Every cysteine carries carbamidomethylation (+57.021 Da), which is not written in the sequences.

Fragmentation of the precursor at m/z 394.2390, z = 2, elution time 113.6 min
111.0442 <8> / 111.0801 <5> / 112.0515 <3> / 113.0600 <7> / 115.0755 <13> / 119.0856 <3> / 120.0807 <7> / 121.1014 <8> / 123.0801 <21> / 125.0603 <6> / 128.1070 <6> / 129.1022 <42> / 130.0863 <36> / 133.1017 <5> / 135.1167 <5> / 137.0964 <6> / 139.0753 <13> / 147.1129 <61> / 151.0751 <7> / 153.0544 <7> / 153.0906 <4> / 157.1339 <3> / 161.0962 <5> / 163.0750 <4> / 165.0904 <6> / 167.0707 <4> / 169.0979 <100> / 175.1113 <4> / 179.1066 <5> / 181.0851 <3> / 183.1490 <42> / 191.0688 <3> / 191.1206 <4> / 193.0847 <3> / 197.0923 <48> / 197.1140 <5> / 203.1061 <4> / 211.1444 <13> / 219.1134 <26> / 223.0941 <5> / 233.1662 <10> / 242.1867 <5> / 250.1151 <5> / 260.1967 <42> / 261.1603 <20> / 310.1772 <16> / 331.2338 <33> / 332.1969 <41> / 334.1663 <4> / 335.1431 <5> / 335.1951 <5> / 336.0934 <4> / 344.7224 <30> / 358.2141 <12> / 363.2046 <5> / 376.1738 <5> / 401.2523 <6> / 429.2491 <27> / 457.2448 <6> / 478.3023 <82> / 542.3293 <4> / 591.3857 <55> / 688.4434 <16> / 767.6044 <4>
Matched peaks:
imm F: 120.0807
y1-H2O: 129.1022
y1-NH3: 130.0863
y1: 147.1129
a2: 169.0979
int PI-CO: 183.1490
b2: 197.0923
int PI: 211.1444
int FA: 219.1134
int IF-CO: 233.1662
y2-H2O: 242.1867
y2: 260.1967
int IF: 261.1603
b3: 310.1772
y3: 331.2338
int IFA: 332.1969
y6^2: 344.7224
int PIF: 358.2141
a4: 429.2491
b4: 457.2448
y4: 478.3023
y5: 591.3857
y6: 688.4434
Leading candidate: [+42.0106]-GPIFALK 85%; alternatively anything else 15%
Chemical formula: C39H62N8O9
Monoisotopic mass: 786.4640 Da
Intensity explained: 77%

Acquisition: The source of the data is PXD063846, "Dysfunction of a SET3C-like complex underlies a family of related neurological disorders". organism=Mus musculus. Sample conditions: strain: Flp-In T-REx 293; material: cells; genotype: TBLR1 knockout; treatment: bait: wild-type TBLR1-mCherry. Protein cleavage by trypsin. How were the ions fragmented? By HCD.